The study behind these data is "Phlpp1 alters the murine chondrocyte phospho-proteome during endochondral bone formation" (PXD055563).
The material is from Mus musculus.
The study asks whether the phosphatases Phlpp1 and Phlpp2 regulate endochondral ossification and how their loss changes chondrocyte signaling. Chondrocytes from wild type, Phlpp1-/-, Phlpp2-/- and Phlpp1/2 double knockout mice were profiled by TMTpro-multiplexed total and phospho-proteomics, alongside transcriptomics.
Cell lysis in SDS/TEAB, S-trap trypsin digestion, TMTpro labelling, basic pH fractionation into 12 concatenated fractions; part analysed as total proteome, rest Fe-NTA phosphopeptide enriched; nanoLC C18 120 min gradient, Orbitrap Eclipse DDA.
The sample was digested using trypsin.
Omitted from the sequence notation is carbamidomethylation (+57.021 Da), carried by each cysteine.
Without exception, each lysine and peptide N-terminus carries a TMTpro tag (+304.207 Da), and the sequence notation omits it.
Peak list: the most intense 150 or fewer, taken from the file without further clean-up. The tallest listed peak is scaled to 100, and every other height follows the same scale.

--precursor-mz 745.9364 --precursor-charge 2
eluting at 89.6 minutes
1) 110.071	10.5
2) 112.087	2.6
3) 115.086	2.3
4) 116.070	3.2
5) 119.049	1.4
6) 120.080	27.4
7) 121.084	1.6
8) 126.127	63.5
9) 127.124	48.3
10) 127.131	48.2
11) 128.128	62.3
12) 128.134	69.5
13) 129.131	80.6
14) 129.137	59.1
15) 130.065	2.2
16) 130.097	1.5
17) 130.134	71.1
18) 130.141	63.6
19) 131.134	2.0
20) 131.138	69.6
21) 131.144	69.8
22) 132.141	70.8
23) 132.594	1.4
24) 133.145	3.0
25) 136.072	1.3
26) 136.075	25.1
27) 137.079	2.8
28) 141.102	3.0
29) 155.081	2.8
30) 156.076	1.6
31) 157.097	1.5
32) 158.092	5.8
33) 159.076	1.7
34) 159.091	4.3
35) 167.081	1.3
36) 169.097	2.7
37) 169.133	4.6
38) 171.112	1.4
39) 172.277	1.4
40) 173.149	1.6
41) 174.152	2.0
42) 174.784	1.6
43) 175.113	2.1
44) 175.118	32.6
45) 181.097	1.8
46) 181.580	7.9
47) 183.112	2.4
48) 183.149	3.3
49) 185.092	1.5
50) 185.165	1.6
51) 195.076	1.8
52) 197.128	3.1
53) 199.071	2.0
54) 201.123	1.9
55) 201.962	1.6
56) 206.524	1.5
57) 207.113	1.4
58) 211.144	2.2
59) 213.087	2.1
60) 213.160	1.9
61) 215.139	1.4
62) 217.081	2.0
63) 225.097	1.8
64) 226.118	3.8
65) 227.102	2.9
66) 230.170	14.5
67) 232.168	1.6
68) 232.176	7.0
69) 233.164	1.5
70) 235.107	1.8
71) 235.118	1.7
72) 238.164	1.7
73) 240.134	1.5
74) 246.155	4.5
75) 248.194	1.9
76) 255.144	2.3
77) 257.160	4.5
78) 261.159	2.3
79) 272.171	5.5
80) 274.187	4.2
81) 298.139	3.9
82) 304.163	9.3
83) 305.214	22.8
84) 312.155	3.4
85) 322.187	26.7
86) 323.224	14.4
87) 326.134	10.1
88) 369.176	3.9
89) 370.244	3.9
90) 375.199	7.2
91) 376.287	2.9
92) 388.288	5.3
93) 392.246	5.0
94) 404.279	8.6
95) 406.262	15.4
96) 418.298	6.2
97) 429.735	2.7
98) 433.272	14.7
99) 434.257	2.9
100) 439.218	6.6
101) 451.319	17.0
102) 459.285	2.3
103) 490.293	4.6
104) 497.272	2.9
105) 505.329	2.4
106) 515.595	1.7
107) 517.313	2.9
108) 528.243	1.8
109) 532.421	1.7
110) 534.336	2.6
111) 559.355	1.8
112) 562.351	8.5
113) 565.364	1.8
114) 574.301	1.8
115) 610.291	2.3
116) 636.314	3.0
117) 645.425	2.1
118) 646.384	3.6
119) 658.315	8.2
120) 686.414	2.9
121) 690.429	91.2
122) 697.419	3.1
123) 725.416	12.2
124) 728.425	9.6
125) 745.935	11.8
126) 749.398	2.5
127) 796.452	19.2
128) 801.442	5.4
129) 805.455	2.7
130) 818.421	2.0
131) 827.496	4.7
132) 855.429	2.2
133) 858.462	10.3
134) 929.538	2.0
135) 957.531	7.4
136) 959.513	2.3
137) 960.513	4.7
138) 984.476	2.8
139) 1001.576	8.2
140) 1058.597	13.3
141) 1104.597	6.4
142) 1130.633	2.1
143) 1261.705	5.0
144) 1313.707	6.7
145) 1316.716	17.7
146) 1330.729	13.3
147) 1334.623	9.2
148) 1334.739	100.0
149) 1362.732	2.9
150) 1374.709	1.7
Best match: QGPVDGVFLVR
Match confidence: firm, 99%
Other contenders: nothing close
Theoretical neutral mass: 1489.8578 Da
Share of listed intensity explained: 65%
Bond coverage: 9 of 10
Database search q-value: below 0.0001
Protein match: Growth factor receptor-bound protein 14 (Grb14, Q9JLM9)
Position in protein: 454-464
Species: Mus musculus
Precursor neutral mass: 1489.858 Da
Stretches of unproven order: P3-V4
Assigned peaks:
112.09 Imm-R-NH3
120.08 Imm-F
121.08 Imm-F M+1
126.13 tag reporter
127.12 tag reporter
127.13 tag reporter
128.13 tag reporter
128.13 tag reporter
129.13 tag reporter
129.14 tag reporter
130.13 tag reporter
130.14 tag reporter
131.13 tag reporter
131.14 tag reporter
131.14 tag reporter
132.14 tag reporter
133.15 tag reporter
158.09 y1-NH3
175.12 y1
257.16 y2-NH3
274.19 y2
304.16 internal GVF
305.21 whole tag
312.16 internal PVD
369.18 internal GPVD
370.24 y3-NH3
433.27 b1
490.29 b2
517.31 y4-NH3
534.34 y4
559.36 a3
686.41 b4
690.43 y6
745.94 precursor(2+)
801.44 b5
805.46 y7
858.46 b6
929.54 a7
957.53 b7
1001.58 y9
1058.60 y10
1104.60 b8
Looks chimeric with: SDEISFADFR [z=2] - y2 322.19, b3 636.31, b4 749.40, y7 855.43, y8 984.48